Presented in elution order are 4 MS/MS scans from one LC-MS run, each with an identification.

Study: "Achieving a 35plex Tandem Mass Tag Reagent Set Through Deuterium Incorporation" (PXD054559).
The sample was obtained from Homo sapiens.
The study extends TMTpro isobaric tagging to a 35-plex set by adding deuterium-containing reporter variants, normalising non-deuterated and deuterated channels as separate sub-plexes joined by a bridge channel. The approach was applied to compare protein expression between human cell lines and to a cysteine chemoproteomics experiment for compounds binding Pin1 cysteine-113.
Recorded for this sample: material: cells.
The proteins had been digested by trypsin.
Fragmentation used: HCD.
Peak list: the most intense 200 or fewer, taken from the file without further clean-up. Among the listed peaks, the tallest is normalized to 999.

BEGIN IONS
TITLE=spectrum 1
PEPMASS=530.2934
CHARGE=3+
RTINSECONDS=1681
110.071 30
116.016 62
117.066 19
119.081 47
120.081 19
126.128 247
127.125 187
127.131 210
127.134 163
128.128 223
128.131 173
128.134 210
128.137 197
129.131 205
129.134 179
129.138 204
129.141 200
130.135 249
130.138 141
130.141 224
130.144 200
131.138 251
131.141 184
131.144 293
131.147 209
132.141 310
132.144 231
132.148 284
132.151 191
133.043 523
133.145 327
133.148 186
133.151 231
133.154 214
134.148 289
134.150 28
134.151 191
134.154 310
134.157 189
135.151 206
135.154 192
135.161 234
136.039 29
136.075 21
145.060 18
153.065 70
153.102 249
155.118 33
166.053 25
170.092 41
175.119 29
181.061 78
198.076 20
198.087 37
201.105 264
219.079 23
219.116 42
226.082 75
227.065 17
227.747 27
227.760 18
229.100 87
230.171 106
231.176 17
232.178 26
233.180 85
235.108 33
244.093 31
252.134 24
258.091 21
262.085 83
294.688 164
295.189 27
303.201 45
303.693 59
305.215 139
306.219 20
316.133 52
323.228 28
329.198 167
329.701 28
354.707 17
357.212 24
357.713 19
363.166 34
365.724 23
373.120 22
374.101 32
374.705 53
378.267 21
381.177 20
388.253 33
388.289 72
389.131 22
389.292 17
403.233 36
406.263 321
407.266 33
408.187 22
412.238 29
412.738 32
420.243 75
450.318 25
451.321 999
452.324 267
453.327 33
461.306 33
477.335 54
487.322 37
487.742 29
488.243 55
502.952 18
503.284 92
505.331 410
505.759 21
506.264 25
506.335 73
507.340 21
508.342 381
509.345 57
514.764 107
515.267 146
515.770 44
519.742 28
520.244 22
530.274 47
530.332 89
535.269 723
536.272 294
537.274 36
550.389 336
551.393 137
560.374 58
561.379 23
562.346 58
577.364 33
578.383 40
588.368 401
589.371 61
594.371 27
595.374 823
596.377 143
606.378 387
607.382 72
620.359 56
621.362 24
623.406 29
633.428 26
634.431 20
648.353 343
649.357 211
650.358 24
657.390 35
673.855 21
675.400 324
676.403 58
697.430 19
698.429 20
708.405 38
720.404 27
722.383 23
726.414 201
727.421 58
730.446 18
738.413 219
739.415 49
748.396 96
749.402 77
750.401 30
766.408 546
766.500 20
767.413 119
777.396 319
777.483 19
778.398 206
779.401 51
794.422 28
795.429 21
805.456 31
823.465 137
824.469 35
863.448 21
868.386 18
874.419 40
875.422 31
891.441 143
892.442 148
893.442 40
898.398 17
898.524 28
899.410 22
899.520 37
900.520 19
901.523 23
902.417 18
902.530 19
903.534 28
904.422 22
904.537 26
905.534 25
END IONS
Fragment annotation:
int(SG-CO): 117.066
reporter: 126.128
reporter: 127.125
reporter: 127.131
reporter: 127.134
reporter: 128.128
reporter: 128.131
reporter: 128.134
reporter: 128.137
reporter: 129.131
reporter: 129.134
reporter: 129.138
reporter: 129.141
reporter: 130.135
reporter: 130.138
reporter: 130.141
reporter: 130.144
reporter: 131.138
reporter: 131.141
reporter: 131.144
reporter: 131.147
reporter: 132.141
reporter: 132.144
reporter: 132.148
reporter: 132.151
immonium C(cam): 133.043
reporter: 133.145
reporter: 133.148
reporter: 133.151
reporter: 133.154
reporter: 134.148
reporter: 134.150
reporter: 134.151
reporter: 134.154
reporter: 134.157
reporter: 135.151
reporter: 135.154
reporter: 135.161
int(SG): 145.060
int(PM-CO): 201.105
int(MS): 219.079
int(PM): 229.100
int(C(cam)P): 258.091
int(TC(cam)): 262.085
cleaved tag: 305.215
cleaved tag isotope: 306.219
int(PMS): 316.133
y_4-H2O^2: 354.707
a_1: 378.267
int(C(cam)PM): 389.131
y_5-H2O^2: 403.233
b_1: 406.263
b_1 isotope: 407.266
y_5^2: 412.238
y_1: 451.321
y_1 isotope: 452.324
y_1 2nd isotope: 453.327
a_2: 477.335
b_2-H2O: 487.322
b_2: 505.331
b_2 isotope: 506.335
b_2 2nd isotope: 507.340
y_2: 508.342
y_2 isotope: 509.345
y_3-H2O: 577.364
a_3: 578.383
b_3-H2O: 588.368
b_3-H2O isotope: 589.371
y_3: 595.374
y_3 isotope: 596.377
b_3: 606.378
b_3 isotope: 607.382
y_4-H2O: 708.405
y_4: 726.414
y_4 isotope: 727.421
a_4: 738.413
a_4 isotope: 739.415
b_4-H2O: 748.396
b_4-H2O isotope: 749.402
b_4-H2O 2nd isotope: 750.401
b_4: 766.408
b_4 isotope: 767.413
y_5-H2O: 805.456
y_5: 823.465
y_5 isotope: 824.469
Proposed sequence: (tmtpro)-TVTC(cam)PMSGK(tmtpro) [very strong]
Bond coverage: 8 of 8; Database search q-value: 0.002; From protein: Nitric oxide synthase-interacting protein (NOSIP, Q9Y314); Position in protein: 182-190; Measured neutral mass: 1587.858 Da; Order not shown by the fragments: none

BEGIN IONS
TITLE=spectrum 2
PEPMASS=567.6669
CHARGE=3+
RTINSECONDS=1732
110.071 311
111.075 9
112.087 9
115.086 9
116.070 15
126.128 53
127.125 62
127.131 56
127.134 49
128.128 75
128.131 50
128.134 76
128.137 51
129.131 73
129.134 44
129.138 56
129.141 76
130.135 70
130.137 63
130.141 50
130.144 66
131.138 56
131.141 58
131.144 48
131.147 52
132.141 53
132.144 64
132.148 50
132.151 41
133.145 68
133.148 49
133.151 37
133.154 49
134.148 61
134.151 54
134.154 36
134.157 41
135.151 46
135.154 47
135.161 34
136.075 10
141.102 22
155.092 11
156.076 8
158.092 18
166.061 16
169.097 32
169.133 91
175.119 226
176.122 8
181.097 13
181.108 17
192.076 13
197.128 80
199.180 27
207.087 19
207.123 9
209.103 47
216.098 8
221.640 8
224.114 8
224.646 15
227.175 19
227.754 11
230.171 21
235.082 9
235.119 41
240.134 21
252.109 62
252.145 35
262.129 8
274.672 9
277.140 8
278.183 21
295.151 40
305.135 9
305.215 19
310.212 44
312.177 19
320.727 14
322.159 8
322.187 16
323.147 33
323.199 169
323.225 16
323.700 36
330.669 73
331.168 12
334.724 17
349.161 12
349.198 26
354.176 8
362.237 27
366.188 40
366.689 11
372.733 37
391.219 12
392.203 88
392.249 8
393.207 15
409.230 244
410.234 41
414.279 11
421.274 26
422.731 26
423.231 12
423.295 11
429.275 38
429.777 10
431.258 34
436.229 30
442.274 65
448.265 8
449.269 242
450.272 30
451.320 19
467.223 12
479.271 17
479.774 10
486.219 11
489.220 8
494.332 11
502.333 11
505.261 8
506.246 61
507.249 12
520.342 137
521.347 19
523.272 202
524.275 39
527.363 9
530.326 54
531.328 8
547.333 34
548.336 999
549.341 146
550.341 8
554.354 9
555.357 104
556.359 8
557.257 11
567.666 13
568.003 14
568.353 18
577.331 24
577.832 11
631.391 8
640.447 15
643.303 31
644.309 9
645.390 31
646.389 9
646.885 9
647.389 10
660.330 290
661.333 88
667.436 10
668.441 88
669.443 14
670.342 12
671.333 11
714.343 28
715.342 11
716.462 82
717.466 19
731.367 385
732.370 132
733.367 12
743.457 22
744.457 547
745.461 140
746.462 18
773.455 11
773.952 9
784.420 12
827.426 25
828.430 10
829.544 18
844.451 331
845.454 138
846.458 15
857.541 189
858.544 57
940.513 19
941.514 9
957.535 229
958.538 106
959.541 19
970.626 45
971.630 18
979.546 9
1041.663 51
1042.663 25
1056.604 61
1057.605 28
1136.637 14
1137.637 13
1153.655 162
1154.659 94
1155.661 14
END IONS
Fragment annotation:
immonium H: 110.071
immonium H isotope: 111.075
immonium R-NH3: 112.087
reporter: 126.128
reporter: 127.125
reporter: 127.131
reporter: 127.134
reporter: 128.128
reporter: 128.131
reporter: 128.134
reporter: 128.137
reporter: 129.131
reporter: 129.134
reporter: 129.138
reporter: 129.141
reporter: 130.135
reporter: 130.137
reporter: 130.141
reporter: 130.144
reporter: 131.138
reporter: 131.141
reporter: 131.144
reporter: 131.147
reporter: 132.141
reporter: 132.144
reporter: 132.148
reporter: 132.151
reporter: 133.145
reporter: 133.148
reporter: 133.151
reporter: 133.154
reporter: 134.148
reporter: 134.151
reporter: 134.154
reporter: 134.157
reporter: 135.151
reporter: 135.154
reporter: 135.161
y_1-NH3: 158.092
int(VP-CO): 169.133
y_1: 175.119
y_1 isotope: 176.122
int(AH-CO): 181.108
int(VP): 197.128
int(LL-CO): 199.180
int(PH-CO): 207.123
int(AH): 209.103
int(HN-CO): 224.114
int(LL): 227.175
int(PH): 235.119
int(HN): 252.109
y_2-NH3: 295.151
cleaved tag: 305.215
int(PVL): 310.212
y_2: 312.177
y_5-NH3^2: 322.159
int(LAH): 322.187
int(AHN): 323.147
y_5^2: 330.669
y_5^2 isotope: 331.168
int(HNP): 349.161
b_1: 362.237
y_6^2: 366.188
y_6^2 isotope: 366.689
y_3-H2O: 391.219
y_3-NH3: 392.203
y_3-NH3 isotope: 393.207
y_3: 409.230
y_3 isotope: 410.234
a_2: 421.274
y_7^2: 422.731
y_7^2 isotope: 423.231
int(PVLL): 423.295
b_2-H2O: 431.258
int(LAHN): 436.229
b_2: 449.269
b_2 isotope: 450.272
y_8^2: 479.271
y_8^2 isotope: 479.774
int(HNPH): 486.219
int(PVLLA): 494.332
y_4-H2O: 505.261
y_4-NH3: 506.246
y_4-NH3 isotope: 507.249
a_3: 520.342
a_3 isotope: 521.347
y_4: 523.272
y_4 isotope: 524.275
b_3-H2O: 530.326
b_3-H2O isotope: 531.328
b_3: 548.336
b_3 isotope: 549.341
b_3 2nd isotope: 550.341
parent^3: 567.666
parent^3 isotope: 568.003
y_10^2: 577.331
y_10^2 isotope: 577.832
int(PVLLAH): 631.391
y_5-NH3: 643.303
y_5-NH3 isotope: 644.309
b_4: 645.390
b_4 isotope: 646.389
y_5: 660.330
y_5 isotope: 661.333
y_6-NH3: 714.343
y_6-NH3 isotope: 715.342
a_5: 716.462
a_5 isotope: 717.466
y_6: 731.367
y_6 isotope: 732.370
y_6 2nd isotope: 733.367
b_5: 744.457
b_5 isotope: 745.461
b_5 2nd isotope: 746.462
y_7-NH3: 827.426
y_7-NH3 isotope: 828.430
a_6: 829.544
y_7: 844.451
y_7 isotope: 845.454
y_7 2nd isotope: 846.458
b_6: 857.541
b_6 isotope: 858.544
y_8-NH3: 940.513
y_8-NH3 isotope: 941.514
y_8: 957.535
y_8 isotope: 958.538
y_8 2nd isotope: 959.541
b_7: 970.626
b_7 isotope: 971.630
b_8: 1041.663
b_8 isotope: 1042.663
y_9: 1056.604
y_9 isotope: 1057.605
y_10-NH3: 1136.637
y_10-NH3 isotope: 1137.637
y_10: 1153.655
y_10 isotope: 1154.659
y_10 2nd isotope: 1155.661
Proposed sequence: (tmtpro)-GSVPVLLAHNPHR [very strong]
Bond coverage: 12 of 12; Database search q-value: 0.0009; From protein: Neutral alpha-glucosidase AB (GANAB, Q14697); Position in protein: 297-309; Measured neutral mass: 1699.979 Da; Termini: one end was not made by the enzyme; Order not shown by the fragments: none

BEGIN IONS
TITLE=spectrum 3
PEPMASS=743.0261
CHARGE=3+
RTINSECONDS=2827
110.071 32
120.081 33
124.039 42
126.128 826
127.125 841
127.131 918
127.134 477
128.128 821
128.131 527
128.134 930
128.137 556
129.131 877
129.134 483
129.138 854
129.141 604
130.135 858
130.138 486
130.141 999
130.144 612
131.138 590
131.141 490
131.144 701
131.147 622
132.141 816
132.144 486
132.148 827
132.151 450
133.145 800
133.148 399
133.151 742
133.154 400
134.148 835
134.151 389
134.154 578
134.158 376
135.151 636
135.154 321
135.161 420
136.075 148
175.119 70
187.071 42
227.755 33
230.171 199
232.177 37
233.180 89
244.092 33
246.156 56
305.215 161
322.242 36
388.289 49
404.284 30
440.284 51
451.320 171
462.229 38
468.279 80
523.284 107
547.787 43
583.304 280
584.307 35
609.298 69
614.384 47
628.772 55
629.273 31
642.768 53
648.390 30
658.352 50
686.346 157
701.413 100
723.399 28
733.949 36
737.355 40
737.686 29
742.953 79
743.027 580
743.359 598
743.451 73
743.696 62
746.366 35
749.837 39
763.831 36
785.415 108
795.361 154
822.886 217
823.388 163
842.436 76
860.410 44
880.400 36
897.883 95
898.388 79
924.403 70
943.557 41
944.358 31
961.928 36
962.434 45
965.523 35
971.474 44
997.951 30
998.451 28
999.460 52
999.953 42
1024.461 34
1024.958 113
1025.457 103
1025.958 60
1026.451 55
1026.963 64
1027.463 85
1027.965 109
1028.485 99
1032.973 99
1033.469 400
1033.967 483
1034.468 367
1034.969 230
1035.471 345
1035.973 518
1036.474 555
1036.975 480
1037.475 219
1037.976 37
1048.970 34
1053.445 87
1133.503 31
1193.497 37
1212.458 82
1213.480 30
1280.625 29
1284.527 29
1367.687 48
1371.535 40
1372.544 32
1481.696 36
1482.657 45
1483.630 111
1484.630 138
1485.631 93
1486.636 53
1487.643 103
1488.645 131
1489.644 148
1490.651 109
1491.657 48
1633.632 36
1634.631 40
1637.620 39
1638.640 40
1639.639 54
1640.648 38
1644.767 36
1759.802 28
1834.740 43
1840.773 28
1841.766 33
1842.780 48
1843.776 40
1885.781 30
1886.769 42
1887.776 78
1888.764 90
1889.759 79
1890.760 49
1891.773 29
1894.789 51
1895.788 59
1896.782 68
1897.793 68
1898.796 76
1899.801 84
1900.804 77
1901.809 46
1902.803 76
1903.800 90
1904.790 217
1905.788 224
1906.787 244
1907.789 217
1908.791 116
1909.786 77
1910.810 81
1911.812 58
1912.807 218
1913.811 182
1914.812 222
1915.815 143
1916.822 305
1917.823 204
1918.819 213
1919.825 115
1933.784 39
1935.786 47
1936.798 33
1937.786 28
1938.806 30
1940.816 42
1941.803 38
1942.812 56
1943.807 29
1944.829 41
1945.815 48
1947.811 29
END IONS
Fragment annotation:
reporter: 126.128
reporter: 127.125
reporter: 127.131
reporter: 127.134
reporter: 128.128
reporter: 128.131
reporter: 128.134
reporter: 128.137
reporter: 129.131
reporter: 129.134
reporter: 129.138
reporter: 129.141
reporter: 130.135
reporter: 130.138
reporter: 130.141
reporter: 130.144
reporter: 131.138
reporter: 131.141
reporter: 131.144
reporter: 131.147
reporter: 132.141
reporter: 132.144
reporter: 132.148
reporter: 132.151
reporter: 133.145
reporter: 133.148
reporter: 133.151
reporter: 133.154
reporter: 134.148
reporter: 134.151
reporter: 134.154
reporter: 134.158
reporter: 135.151
reporter: 135.154
reporter: 135.161
immonium Y: 136.075
cleaved tag: 305.215
a_1: 440.284
y_1: 451.320
b_1: 468.279
y_6^2: 547.787
b_2: 583.304
b_2 isotope: 584.307
y_2: 614.384
y_3: 701.413
parent-NH3^3: 737.355
parent-NH3^3 isotope: 737.686
parent^3: 743.027
parent^3 isotope: 743.359
parent^3 2nd isotope: 743.696
b_3: 746.366
y_11^2: 822.886
y_11^2 isotope: 823.388
b_4: 860.410
y_12^2: 880.400
b_7: 1133.503
y_8: 1280.625
b_8: 1284.527
y_10: 1481.696
y_11: 1644.767
y_12: 1759.802
Proposed sequence: (tmtpro)-YDYNSGEELESYK(tmtpro) and a sodium ion in place of a proton (+21.982 Da), position not fixed by the fragments [strong]
From protein: Serine-threonine kinase receptor-associated protein (STRAP, Q9Y3F4); Position in protein: 250-262; Measured neutral mass: 2226.056 Da

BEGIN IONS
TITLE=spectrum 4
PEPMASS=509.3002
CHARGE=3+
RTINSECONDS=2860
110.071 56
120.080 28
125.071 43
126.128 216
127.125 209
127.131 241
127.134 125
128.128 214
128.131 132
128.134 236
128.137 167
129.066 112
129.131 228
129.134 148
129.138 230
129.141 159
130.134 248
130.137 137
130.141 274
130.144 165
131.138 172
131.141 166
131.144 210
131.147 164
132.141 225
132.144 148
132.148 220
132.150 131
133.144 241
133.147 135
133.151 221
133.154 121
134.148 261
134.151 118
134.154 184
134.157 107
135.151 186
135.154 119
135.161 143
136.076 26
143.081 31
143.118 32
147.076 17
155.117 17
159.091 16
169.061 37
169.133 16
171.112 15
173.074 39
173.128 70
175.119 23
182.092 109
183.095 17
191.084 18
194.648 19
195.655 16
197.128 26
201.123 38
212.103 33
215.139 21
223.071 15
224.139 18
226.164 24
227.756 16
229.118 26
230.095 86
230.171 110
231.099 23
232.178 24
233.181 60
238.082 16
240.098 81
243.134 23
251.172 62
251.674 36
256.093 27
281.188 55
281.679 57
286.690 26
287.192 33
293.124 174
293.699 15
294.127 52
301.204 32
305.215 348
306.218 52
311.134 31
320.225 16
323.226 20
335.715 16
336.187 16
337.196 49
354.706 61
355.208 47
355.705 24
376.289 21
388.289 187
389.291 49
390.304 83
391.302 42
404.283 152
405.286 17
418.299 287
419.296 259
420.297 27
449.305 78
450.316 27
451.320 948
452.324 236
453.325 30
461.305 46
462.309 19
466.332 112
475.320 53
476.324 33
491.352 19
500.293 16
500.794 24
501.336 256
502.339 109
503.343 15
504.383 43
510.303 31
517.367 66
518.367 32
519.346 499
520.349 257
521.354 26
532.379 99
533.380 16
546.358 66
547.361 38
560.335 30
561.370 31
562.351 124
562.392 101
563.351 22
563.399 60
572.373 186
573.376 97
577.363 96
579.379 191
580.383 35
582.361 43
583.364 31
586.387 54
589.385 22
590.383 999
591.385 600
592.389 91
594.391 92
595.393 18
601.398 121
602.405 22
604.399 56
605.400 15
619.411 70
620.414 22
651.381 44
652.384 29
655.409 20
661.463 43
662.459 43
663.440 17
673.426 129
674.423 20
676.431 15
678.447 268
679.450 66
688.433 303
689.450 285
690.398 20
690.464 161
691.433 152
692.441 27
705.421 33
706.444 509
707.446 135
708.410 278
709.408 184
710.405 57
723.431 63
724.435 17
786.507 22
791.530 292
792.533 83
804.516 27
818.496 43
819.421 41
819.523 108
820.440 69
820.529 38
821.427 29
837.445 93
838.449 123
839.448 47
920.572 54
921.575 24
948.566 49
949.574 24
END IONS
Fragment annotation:
reporter: 126.128
reporter: 127.125
reporter: 127.131
reporter: 127.134
reporter: 128.128
reporter: 128.131
reporter: 128.134
reporter: 128.137
reporter: 129.131
reporter: 129.134
reporter: 129.138
reporter: 129.141
reporter: 130.134
reporter: 130.137
reporter: 130.141
reporter: 130.144
reporter: 131.138
reporter: 131.141
reporter: 131.144
reporter: 131.147
reporter: 132.141
reporter: 132.144
reporter: 132.148
reporter: 132.150
reporter: 133.144
reporter: 133.147
reporter: 133.151
reporter: 133.154
reporter: 134.148
reporter: 134.151
reporter: 134.154
reporter: 134.157
reporter: 135.151
reporter: 135.154
reporter: 135.161
y_1^2: 226.164
int(EGS(-h2o)-H2O): 238.082
int(EGS(-h2o)): 256.093
cleaved tag: 305.215
cleaved tag isotope: 306.218
y_4^2: 354.706
y_4^2 isotope: 355.208
a_1: 390.304
b_1: 418.299
y_1: 451.320
y_1 isotope: 452.324
y_1 2nd isotope: 453.325
a_2: 491.352
b_2-H2O: 501.336
b_2-H2O isotope: 502.339
b_2-H2O 2nd isotope: 503.343
b_2: 519.346
b_2 isotope: 520.349
b_2 2nd isotope: 521.354
a_3: 562.392
a_3 isotope: 563.399
b_3-H2O: 572.373
b_3-H2O isotope: 573.376
y_2: 582.361
y_2 isotope: 583.364
b_3: 590.383
b_3 isotope: 591.385
b_3 2nd isotope: 592.389
y_3: 651.381
y_3 isotope: 652.384
b_4: 689.450
y_4-H2O: 690.398
y_4: 708.410
y_4 isotope: 709.408
b_5: 818.496
y_5: 837.445
Proposed sequence: (tmtpro)-LTAVEGS(-h2o)MK(tmtpro) [strong]
Bond coverage: 8 of 8; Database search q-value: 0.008; From protein: Enhancer of mRNA-decapping protein 4 (EDC4, Q6P2E9); Position in protein: 1074-1082; Measured neutral mass: 1524.879 Da; Order not shown by the fragments: none